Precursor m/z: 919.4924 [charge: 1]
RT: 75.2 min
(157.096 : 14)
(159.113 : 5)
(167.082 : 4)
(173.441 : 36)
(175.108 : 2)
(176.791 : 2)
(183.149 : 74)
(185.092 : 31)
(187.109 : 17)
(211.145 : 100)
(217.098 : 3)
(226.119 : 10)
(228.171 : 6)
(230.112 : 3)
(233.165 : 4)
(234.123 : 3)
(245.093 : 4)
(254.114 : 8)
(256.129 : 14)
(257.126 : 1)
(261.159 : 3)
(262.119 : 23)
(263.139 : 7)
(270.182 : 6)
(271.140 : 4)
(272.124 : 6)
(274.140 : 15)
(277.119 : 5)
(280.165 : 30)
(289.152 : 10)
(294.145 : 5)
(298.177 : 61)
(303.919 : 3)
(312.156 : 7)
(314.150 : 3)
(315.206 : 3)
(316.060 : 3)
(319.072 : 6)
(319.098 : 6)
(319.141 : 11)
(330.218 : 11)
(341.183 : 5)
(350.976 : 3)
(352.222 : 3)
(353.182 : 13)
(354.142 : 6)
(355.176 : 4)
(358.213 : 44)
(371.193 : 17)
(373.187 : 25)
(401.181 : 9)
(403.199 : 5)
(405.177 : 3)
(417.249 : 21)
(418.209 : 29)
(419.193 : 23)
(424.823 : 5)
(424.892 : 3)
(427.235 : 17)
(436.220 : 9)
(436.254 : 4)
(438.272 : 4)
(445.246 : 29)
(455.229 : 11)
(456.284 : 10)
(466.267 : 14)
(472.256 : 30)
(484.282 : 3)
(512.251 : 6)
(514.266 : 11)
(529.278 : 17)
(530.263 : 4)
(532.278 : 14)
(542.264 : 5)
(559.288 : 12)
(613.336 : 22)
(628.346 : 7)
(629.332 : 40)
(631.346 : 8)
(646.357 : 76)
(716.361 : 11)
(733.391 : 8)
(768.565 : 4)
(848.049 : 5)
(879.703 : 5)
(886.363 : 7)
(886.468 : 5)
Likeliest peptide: SVSPLFNGV (confidence 99%)
Modified residues: none; Molecular formula: C42H66N10O13; Calculated monoisotopic mass: 918.4811 Da; Bonds covered: 6 of 8; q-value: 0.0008; Species: Homo sapiens; Observed mass: 918.485 Da; Order not fixed by the main ion series: S1-V2, G8-V9
Annotated peaks:
a2 159.113
y2 175.108
b2 187.109
y3-H2O 271.140
b3 274.140
SPL-H2O internal 280.165
y3 289.152
SPL internal 298.177
FNG internal 319.141
b4-H2O 353.182
PLF internal 358.213
b4 371.193
y4-H2O 418.209
y4-NH3 419.193
y4 436.220
SPLF internal 445.246
a5 456.284
b5-H2O 466.267
PLFN internal 472.256
b5 484.282
PLFNG internal 529.278
y5-NH3 532.278
b6-H2O 613.336
y6-NH3 629.332
b6 631.346
y6 646.357
y7-NH3 716.361
y7 733.391

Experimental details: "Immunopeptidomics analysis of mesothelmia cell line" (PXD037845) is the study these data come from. Material from Homo sapiens was analysed. Measurement was carried out with no protease digestion. The data come from Orbitrap Fusion.